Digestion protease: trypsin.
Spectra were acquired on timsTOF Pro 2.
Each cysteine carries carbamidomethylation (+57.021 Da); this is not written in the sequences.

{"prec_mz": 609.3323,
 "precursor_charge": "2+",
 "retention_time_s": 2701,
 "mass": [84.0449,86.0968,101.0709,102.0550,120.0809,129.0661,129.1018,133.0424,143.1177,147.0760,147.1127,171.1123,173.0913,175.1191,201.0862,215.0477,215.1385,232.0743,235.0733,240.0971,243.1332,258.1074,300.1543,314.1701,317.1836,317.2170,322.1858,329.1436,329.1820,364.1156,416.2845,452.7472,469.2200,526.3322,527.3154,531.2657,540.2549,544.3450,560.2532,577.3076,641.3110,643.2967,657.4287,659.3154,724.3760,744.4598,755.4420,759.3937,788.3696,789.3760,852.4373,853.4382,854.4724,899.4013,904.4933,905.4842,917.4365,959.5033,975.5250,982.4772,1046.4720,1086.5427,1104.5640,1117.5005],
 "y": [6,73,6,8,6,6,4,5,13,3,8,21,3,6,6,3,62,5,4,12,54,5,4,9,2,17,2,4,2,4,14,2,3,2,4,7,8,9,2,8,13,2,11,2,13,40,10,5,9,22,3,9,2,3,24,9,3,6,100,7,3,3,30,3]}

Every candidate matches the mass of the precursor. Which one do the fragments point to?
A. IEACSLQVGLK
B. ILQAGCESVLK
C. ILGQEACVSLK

A, that is, IEACSLQVGLK. The number of matched b and y ions is 12 for A, 2 for B and 2 for C.

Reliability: 99%
Explained peaks: 975.5250: y9 | 86.0968: Imm-L/I | 215.1385: a2 | 243.1332: b2 | 744.4598: y7 | 1104.5640: y10 | 904.4933: y8 | 171.1123: int(GL) | 317.2170: y3 | 416.2845: y4 | 143.1177: int(GL-CO) | 657.4287: y6 | 544.3450: y5 | 314.1701: b3 | 102.0550: Imm-E | 147.1127: y1 | 84.0449: Imm-E-H2O | 101.0709: Imm-Q | 201.0862: int(EA) | 232.0743: int(AC) | 133.0424: Imm-C(cam) | 129.1018: y1-H2O | 527.3154: y5-NH3 | 173.0913: int(EA-CO) | 329.1820: int(SLQ) | 452.7472: y8++